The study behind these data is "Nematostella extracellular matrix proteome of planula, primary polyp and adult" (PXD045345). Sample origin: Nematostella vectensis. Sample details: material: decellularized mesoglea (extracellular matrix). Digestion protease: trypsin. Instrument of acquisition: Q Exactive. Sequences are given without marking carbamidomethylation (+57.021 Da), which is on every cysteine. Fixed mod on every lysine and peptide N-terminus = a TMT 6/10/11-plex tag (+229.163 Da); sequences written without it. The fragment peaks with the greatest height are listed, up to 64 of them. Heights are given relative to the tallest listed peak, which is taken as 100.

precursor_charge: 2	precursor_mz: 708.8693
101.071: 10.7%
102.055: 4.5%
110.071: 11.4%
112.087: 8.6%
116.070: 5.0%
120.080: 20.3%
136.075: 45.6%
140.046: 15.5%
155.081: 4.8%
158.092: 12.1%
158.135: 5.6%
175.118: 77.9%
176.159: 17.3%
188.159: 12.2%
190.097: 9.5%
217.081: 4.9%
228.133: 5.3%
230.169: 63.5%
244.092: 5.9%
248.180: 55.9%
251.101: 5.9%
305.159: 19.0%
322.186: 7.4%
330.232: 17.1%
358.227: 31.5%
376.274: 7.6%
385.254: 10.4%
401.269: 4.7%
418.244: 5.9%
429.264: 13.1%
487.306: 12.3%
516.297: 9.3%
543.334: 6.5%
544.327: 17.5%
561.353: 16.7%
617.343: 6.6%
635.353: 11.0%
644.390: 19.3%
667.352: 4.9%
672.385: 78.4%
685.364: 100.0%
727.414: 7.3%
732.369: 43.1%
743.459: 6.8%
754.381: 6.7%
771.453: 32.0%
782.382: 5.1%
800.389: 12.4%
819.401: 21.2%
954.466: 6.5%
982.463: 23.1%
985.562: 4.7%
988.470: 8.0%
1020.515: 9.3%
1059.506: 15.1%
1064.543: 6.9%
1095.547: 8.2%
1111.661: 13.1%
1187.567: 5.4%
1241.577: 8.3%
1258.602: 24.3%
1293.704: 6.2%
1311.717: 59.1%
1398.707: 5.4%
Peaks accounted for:
| m/z | ion |
|---|---|
| 175.118 | y1 +R |
| 322.186 | y2 +F |
| 685.364 | y5 +SYI |
| 800.389 | y6 +N(deam) |
| 988.470 | y8 +ST |
| 1059.506 | y9 +A |
| 358.227 | b1 +Q |
| 429.264 | b2 +A |
| 516.297 | b3 +S |
| 617.343 | b4 +T |
| 732.369 | b5 +N(deam) |
| 819.401 | b6 +S |
| 982.463 | b7 +Y |
| 1095.547 | b8 +I |
| 158.092 | y1-NH3 |
| 305.159 | y2-NH3 |
| 418.244 | y3-NH3 |
| 667.352 | y5-H2O |
| 782.382 | y6-H2O |
| 330.232 | a1 |
| 401.269 | a2 |
| 954.466 | a7 |
| 217.081 | int. TN(deam) |
| 251.101 | int. SY |
| 101.071 | imm. Q |
| 112.087 | imm. R-NH3 |
| 120.080 | imm. F |
| 136.075 | imm. Y |
| 230.169 | whole tag |
Putative IDs:
* QASTN(deam)SYIFR (high)
Modified residues: deamidation on N5; Theoretical neutral mass: 1415.7248 Da; Explained intensity: 54%; Stretches of unproven order: none